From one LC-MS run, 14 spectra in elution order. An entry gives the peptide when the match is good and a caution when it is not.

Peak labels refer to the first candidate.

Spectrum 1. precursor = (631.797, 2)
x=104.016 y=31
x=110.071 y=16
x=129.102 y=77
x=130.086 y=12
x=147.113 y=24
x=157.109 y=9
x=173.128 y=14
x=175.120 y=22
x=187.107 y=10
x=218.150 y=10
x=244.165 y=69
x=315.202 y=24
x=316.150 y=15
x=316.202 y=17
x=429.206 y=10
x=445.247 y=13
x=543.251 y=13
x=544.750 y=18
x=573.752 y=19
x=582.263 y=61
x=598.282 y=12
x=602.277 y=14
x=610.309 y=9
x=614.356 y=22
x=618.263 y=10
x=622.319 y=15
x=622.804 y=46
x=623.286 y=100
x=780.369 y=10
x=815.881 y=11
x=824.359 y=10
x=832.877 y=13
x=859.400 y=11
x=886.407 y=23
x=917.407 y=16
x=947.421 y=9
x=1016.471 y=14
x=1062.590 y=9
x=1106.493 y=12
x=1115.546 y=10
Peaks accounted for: 543.251 -> b5+ | 544.750 -> b10++ | 622.804 -> precursor-H2O++ | 623.286 -> precursor-NH3++ | 1106.493 -> y11+
Putative IDs: {"REAGESMNGRGV": "90%"}
Elemental formula: C48H83N19O19S
Cleavages seen: 3 of 11
Order taken from the database: E2-E5, S6-R10, G11-V12

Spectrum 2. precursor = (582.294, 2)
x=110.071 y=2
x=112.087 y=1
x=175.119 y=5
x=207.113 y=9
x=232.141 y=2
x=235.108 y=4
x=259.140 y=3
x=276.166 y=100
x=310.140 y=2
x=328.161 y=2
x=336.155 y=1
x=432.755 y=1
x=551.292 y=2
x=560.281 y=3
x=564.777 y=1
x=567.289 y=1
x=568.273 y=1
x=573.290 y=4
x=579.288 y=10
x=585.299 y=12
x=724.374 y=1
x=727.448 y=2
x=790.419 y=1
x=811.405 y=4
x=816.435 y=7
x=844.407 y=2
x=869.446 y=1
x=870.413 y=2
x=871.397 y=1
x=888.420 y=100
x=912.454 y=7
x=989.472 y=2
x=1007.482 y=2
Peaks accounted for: 112.087 -> R-NH3 immonium | 175.119 -> y1+ | 207.113 -> a2+ | 235.108 -> b2+ | 259.140 -> y2-NH3+ | 276.166 -> y2+ | 310.140 -> internal PPD | 336.155 -> b3+ | 551.292 -> a5+ | 567.289 -> y5-H2O+ | 568.273 -> y5-NH3+ | 573.290 -> precursor-H2O++ | 579.288 -> b5+ | 585.299 -> y5+ | 724.374 -> y6-NH3+ | 811.405 -> y7-NH3+ | 870.413 -> b8-H2O+ | 871.397 -> b8-NH3+ | 888.420 -> b8+ | 912.454 -> y8-NH3+ | 989.472 -> b9+
Putative IDs: {"SFTSRPPDTR": "99%"}
Elemental formula: C49H78N16O17
Cleavages seen: 5 of 9
Order taken from the database: S1-F2, S4-R5, P6-D8

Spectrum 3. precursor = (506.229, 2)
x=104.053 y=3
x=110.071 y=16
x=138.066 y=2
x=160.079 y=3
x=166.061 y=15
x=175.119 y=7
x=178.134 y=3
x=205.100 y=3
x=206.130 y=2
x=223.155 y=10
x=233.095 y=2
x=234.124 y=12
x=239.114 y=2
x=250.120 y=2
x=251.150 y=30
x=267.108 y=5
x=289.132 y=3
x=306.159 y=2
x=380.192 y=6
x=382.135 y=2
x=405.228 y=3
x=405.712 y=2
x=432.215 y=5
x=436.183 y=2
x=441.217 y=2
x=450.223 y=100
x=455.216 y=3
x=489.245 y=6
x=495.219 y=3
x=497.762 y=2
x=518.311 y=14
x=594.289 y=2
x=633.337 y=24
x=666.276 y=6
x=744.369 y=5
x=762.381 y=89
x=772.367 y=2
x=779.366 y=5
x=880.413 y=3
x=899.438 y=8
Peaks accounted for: 104.053 -> M immonium | 205.100 -> a2+ | 233.095 -> b2+ | 250.120 -> y2+ | 436.183 -> y4+ | 666.276 -> y6+ | 779.366 -> y7+ | 880.413 -> y8+
Putative IDs: {"MTITEADCK": "90%"}
Elemental formula: C40H70N10O16S2
Cleavages seen: 5 of 8
Order taken from the database: T4-E5, A6-D7, C8-K9
Likely interfering peptide: LHEDLVMR, charge 2, m/z 506.77; its peaks: 175.119 -> y1+ | 251.150 -> b2+ | 306.159 -> y2+ | 380.192 -> b3+ | 405.228 -> y3+ | 495.219 -> b4+ | 518.311 -> y4+ | 633.337 -> y5+ | 762.381 -> y6+ | 899.438 -> y7+

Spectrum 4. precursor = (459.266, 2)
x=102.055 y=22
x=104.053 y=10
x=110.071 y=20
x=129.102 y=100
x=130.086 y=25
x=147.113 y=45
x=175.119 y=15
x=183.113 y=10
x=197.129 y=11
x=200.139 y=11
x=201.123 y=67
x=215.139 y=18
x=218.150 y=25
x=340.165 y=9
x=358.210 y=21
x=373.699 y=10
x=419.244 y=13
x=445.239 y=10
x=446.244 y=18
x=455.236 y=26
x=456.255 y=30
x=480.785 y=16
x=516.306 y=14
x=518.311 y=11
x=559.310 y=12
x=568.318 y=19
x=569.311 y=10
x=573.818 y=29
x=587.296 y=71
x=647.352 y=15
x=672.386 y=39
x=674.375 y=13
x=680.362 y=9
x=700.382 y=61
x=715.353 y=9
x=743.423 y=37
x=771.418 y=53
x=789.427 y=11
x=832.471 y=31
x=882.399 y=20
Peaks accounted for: 102.055 -> E immonium | 104.053 -> M immonium | 129.102 -> y1-H2O+ | 130.086 -> y1-NH3+ | 147.113 -> y1+ | 200.139 -> y2-H2O+ | 201.123 -> y2-NH3+ | 218.150 -> y2+ | 456.255 -> b4+ | 587.296 -> b5+ | 672.386 -> a6+ | 700.382 -> b6+ | 743.423 -> a7+ | 771.418 -> b7+
Putative IDs: {"RGLEMLAK": "99%"}
Elemental formula: C39H72N12O11S
Cleavages seen: 4 of 7
Order taken from the database: R1-E4
Likely interfering peptide: DLDAKGKEVLMR, charge 3, m/z 458.92; its peaks: 175.119 -> y1+ | 419.244 -> y3+ | 518.311 -> y4+ | 647.352 -> y5+ | 832.471 -> y7+

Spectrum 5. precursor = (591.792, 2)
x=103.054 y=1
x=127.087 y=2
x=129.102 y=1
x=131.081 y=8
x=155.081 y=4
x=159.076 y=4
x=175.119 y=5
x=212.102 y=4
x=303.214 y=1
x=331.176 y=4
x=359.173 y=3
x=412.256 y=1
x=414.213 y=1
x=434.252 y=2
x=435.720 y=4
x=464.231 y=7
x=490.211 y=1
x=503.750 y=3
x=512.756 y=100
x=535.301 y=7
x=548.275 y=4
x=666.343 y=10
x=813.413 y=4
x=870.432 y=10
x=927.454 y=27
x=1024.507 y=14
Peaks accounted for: 127.087 -> internal PG-CO | 131.081 -> a2+ | 155.081 -> internal PG | 159.076 -> b2+ | 175.119 -> y1+ | 212.102 -> internal PGG | 303.214 -> y2+ | 359.173 -> internal PGGF | 434.252 -> y3+ | 435.720 -> y7++ | 464.231 -> y8++ | 490.211 -> internal PGGFM | 503.750 -> y9-H2O++ | 512.756 -> y9++ | 535.301 -> y4+ | 548.275 -> y10++ | 666.343 -> y5+ | 813.413 -> y6+ | 870.432 -> y7+ | 927.454 -> y8+ | 1024.507 -> y9+
Putative IDs: {"SAPGGFMTMKR": "99%"}
Elemental formula: C50H83N15O14S2
Cleavages seen: 10 of 10
Order taken from the database: none

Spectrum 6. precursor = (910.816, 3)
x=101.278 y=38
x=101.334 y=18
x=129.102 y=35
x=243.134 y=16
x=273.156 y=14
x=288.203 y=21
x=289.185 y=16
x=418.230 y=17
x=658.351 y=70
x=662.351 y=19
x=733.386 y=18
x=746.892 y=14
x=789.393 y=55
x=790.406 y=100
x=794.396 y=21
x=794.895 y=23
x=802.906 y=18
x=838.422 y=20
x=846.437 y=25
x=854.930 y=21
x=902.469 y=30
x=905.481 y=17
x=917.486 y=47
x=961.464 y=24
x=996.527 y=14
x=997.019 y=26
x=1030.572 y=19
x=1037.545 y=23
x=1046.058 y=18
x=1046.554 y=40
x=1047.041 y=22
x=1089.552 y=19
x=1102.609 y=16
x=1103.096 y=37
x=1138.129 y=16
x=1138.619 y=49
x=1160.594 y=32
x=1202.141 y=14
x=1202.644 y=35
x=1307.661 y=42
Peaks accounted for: 288.203 -> y2+ | 658.351 -> y6+ | 789.393 -> y7+ | 794.396 -> b16++ | 794.895 -> b16++ M+1 | 917.486 -> y8+ | 996.527 -> y18++ | 1030.572 -> y9+ | 1037.545 -> y19-NH3++ | 1046.058 -> y19++ | 1046.554 -> y19++ M+1 | 1102.609 -> y20++ | 1138.129 -> y21++ | 1202.141 -> y22++ | 1202.644 -> y22++ M+1
Putative IDs: {"AAGQQAIVSNREAGYALIKMPSGEIR": "90%"}
Elemental formula: C117H196N36O37S
Cleavages seen: 11 of 25
Order taken from the database: A1-Q4, S9-A16, P21-E24, I25-R26

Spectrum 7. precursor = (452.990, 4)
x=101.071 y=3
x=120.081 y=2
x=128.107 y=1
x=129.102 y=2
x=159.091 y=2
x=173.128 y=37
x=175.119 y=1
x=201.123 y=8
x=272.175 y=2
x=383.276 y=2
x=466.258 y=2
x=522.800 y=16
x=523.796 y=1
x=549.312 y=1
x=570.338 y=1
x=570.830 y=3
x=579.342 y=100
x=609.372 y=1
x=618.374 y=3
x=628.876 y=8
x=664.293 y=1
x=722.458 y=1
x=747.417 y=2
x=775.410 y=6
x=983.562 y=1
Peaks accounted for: 120.081 -> F immonium | 129.102 -> y1-H2O+ | 159.091 -> W immonium | 201.123 -> y2-NH3+ | 523.796 -> y8++ | 618.374 -> y5+ | 664.293 -> b6+ | 747.417 -> y6+
Putative IDs: {"FKDGDTVWIEPFRAK": "90%"}
Elemental formula: C85H125N21O23
Cleavages seen: 4 of 14
Order taken from the database: F1-T6, W8-I9, P11-K15

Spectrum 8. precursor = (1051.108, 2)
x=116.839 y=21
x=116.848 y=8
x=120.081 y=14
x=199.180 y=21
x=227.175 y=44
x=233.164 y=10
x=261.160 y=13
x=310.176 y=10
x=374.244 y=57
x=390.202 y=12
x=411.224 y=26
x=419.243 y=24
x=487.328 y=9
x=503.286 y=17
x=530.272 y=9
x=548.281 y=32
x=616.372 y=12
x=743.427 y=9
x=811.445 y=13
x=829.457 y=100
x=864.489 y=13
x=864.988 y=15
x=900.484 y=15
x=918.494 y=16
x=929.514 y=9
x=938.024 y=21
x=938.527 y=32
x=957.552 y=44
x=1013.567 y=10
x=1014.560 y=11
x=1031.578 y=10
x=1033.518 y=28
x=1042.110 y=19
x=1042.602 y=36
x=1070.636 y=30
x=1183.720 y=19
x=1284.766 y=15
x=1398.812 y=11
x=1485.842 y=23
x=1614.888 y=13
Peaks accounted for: 120.081 -> F immonium | 199.180 -> a2+ | 227.175 -> b2+ | 233.164 -> internal LF-CO | 261.160 -> internal LF | 310.176 -> y2+ | 374.244 -> b3+ | 390.202 -> internal FLE | 411.224 -> y3+ | 419.243 -> internal PAIH | 487.328 -> b4+ | 503.286 -> internal LFLE | 530.272 -> y4-H2O+ | 548.281 -> y4+ | 616.372 -> b5+ | 743.427 -> y13++ | 811.445 -> y7-H2O+ | 829.457 -> y7+ | 864.489 -> y15++ | 864.988 -> y15++ M+1 | 900.484 -> b8-H2O+ | 918.494 -> b8+ | 929.514 -> y16-NH3++ | 938.024 -> y16++ | 938.527 -> y16++ M+1 | 957.552 -> y8+ | 1013.567 -> b9-H2O+ | 1014.560 -> b9-NH3+ | 1031.578 -> b9+ | 1042.110 -> precursor-H2O++ | 1042.602 -> precursor-NH3++ | 1070.636 -> y9+ | 1183.720 -> y10+ | 1284.766 -> y11+ | 1398.812 -> y12+ | 1485.842 -> y13+ | 1614.888 -> y14+
Putative IDs: {"ILFLESNTLLKPAIHTYK": "99%"}
Elemental formula: C100H161N23O26
Cleavages seen: 13 of 17
Order taken from the database: P12-I14, Y17-K18

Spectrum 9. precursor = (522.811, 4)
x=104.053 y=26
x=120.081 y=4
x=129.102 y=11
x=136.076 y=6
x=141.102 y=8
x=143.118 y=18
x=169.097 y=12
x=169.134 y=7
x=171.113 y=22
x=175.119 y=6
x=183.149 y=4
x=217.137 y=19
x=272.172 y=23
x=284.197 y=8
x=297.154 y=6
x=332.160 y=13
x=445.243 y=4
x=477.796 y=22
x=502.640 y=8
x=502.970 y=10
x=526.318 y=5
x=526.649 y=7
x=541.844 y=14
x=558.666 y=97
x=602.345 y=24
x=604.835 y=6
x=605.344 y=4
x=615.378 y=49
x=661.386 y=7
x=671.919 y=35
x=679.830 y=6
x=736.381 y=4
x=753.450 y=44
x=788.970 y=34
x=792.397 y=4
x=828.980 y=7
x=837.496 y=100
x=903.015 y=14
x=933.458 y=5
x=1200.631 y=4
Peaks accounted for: 104.053 -> M immonium | 120.081 -> F immonium | 136.076 -> Y immonium | 141.102 -> internal PA-CO | 143.118 -> a2+ | 169.097 -> internal PA | 171.113 -> b2+ | 175.119 -> y1+ | 284.197 -> b3+ | 332.160 -> internal PAY | 445.243 -> internal PAYI | 477.796 -> y9++ | 502.640 -> y13+++ | 502.970 -> y13+++ M+1 | 526.318 -> y14+++ | 526.649 -> y14+++ M+1 | 541.844 -> y10++ | 558.666 -> y15+++ | 602.345 -> y16+++ | 615.378 -> y11++ | 671.919 -> y12++ | 753.450 -> y13++ | 788.970 -> y14++ | 828.980 -> y15-NH3++ | 837.496 -> y15++ | 903.015 -> y16++
Putative IDs: {"IGIMPAYIFKPGRIGIVSR": "99%"}
Elemental formula: C98H162N26O22S
Cleavages seen: 10 of 18
Order taken from the database: I1-G2, P11-S18

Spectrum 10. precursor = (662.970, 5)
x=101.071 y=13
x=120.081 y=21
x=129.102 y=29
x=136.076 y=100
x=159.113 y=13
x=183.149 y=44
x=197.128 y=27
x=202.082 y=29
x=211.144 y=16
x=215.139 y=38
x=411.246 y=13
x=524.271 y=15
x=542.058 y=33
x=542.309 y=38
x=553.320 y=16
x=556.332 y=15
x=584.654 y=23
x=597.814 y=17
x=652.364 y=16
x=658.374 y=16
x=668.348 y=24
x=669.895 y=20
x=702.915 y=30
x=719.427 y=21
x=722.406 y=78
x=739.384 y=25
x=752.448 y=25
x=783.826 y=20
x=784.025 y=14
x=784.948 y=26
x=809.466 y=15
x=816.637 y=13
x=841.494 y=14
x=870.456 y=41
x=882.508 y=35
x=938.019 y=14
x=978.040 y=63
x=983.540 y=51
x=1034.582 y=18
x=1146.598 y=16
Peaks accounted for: 101.071 -> Q immonium | 136.076 -> Y immonium | 183.149 -> internal IP-CO | 197.128 -> b2-H2O+ | 211.144 -> internal IP | 215.139 -> b2+ | 556.332 -> y11++ | 652.364 -> y19+++ | 658.374 -> b6+ | 669.895 -> y13++ | 719.427 -> y14++ | 722.406 -> y21+++ | 784.948 -> y15++ | 841.494 -> y16++ | 870.456 -> b8+ | 882.508 -> y9+ | 978.040 -> y19++ | 983.540 -> b9+ | 1034.582 -> y20++ | 1146.598 -> b10+
Putative IDs: {"ITSKDIPDIYPIGSEIMVQVTKGPIGTKGPR": "90%"}
Elemental formula: C148H248N38O45S
Cleavages seen: 13 of 30
Order taken from the database: I1-T2, S3-I6, P7-D8, G13-E15, Q19-V20, T21-K22, G23-R31

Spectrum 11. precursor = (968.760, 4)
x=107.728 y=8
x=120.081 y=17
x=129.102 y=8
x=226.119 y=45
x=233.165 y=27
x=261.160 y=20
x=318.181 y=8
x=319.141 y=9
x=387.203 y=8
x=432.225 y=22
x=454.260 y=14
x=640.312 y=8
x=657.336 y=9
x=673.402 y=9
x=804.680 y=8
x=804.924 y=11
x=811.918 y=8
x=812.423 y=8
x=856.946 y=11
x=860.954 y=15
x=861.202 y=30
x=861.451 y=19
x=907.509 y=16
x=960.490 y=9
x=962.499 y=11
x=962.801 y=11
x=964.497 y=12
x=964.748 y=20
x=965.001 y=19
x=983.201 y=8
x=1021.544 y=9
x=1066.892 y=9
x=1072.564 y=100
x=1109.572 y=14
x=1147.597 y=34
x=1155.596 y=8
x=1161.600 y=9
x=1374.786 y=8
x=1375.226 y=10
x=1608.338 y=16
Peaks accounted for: 120.081 -> F immonium | 226.119 -> internal PQ | 233.165 -> a2+ | 261.160 -> b2+ | 318.181 -> b3+ | 319.141 -> internal FGN | 432.225 -> b4+ | 454.260 -> y8++ | 640.312 -> b6-NH3+ | 657.336 -> b6+ | 673.402 -> y6+ | 907.509 -> y8+ | 962.499 -> b18-H2O++ | 964.497 -> precursor-NH3++++ | 964.748 -> precursor-NH3++++ M+1 | 965.001 -> precursor-NH3++++ M+2 | 1021.544 -> y9+ | 1072.564 -> y29+++ | 1147.597 -> y31+++ | 1608.338 -> y29++
Putative IDs: {"IFGNPQPGDVVALKDFKDRFLGSAMFNPHSQIVAR": "60%"}

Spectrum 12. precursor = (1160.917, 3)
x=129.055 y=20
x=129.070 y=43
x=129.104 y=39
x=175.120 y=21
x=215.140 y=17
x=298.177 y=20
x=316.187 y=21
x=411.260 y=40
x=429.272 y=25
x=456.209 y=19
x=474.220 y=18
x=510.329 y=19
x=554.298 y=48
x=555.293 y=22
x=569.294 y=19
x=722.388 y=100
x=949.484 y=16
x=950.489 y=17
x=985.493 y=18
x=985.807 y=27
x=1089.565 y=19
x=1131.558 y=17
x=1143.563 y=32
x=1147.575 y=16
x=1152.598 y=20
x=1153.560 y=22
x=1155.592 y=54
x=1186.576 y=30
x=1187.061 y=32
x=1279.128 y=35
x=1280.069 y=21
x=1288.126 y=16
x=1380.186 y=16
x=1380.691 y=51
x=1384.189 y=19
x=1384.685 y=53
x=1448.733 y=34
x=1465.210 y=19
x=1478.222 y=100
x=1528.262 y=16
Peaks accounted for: 129.104 -> y1-H2O+ | 456.209 -> b5-H2O+ | 474.220 -> b5+ | 554.298 -> y4+ | 569.294 -> b6-H2O+ | 722.388 -> y6+ | 949.484 -> b18++ | 1147.575 -> b11+ | 1380.186 -> b26++ | 1380.691 -> b26++ M+1
Putative IDs: {"SGIDTIKSMDVTGYSTKIAGEVKDFDPAPYFK": "60%"}

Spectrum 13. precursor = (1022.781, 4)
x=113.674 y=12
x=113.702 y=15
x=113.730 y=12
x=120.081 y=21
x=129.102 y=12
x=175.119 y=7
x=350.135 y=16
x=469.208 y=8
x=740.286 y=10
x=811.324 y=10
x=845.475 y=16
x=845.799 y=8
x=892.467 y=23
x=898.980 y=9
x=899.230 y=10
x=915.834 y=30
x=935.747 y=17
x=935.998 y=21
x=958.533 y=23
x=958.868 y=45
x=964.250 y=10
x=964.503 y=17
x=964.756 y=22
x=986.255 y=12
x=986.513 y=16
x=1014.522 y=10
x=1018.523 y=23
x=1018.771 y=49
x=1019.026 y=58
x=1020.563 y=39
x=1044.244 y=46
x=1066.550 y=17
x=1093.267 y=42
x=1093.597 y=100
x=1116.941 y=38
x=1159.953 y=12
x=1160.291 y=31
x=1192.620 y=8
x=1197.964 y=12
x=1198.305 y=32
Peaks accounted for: 120.081 -> F immonium | 175.119 -> y1+ | 350.135 -> b3+ | 740.286 -> b6+ | 811.324 -> b7+ | 892.467 -> y8+ | 915.834 -> y23+++ | 958.533 -> y24+++ | 958.868 -> y24+++ M+1 | 964.250 -> y32++++ | 964.503 -> y32++++ M+1 | 964.756 -> y32++++ M+2 | 1018.523 -> precursor-NH3++++ | 1018.771 -> precursor-NH3++++ M+1 | 1019.026 -> precursor-NH3++++ M+2 | 1020.563 -> y25+++ | 1044.244 -> y26+++ | 1093.267 -> y27+++ | 1093.597 -> y27+++ M+1 | 1116.941 -> y28+++ | 1159.953 -> y29+++ | 1160.291 -> y29+++ M+1 | 1197.964 -> y30+++ | 1198.305 -> y30+++ M+1
Putative IDs: {"FSDFNEAFAWKPDVIYLLRVQKERQDAPFFPSAR": "90%"}
Elemental formula: C192H279N49O51
Cleavages seen: 12 of 33
Order taken from the database: F1-S2, P12-D26, A27-A33

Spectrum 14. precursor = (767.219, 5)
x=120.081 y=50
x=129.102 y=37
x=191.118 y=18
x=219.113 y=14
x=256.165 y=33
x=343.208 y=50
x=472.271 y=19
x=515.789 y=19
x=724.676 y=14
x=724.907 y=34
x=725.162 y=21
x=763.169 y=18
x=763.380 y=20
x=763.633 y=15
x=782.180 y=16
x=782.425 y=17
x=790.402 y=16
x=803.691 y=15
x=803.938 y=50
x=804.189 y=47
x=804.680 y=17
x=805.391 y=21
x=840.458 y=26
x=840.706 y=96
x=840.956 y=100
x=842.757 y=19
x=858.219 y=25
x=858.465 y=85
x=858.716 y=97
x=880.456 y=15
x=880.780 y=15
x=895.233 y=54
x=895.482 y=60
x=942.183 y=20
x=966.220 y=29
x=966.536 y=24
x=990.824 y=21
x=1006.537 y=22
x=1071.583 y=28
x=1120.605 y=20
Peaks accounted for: 120.081 -> F immonium | 256.165 -> b3+ | 343.208 -> y3+ | 472.271 -> y8++ | 515.789 -> y9++ | 782.425 -> y21+++ | 805.391 -> b8-NH3+
Putative IDs: {"AAIFAFSNDPVVVRQLALARDVTAFESPFLKDPAR": "60%"}

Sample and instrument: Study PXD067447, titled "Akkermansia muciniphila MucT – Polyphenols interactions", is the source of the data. The biological material was derived from Akkermansia muciniphila ATCC BAA-835. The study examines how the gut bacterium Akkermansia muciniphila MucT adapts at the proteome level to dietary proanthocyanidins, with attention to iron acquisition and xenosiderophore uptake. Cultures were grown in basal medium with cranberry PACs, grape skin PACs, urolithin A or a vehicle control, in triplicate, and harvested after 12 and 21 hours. Conditions of this sample: strain: MucT (ATCC BAA-835); material: cells; medium: basal medium; treatment: vehicle control; time: 21 h. Peptides were generated by digestion with trypsin. The fragmentation method was HCD, and the measurements were made on Orbitrap Exploris 480.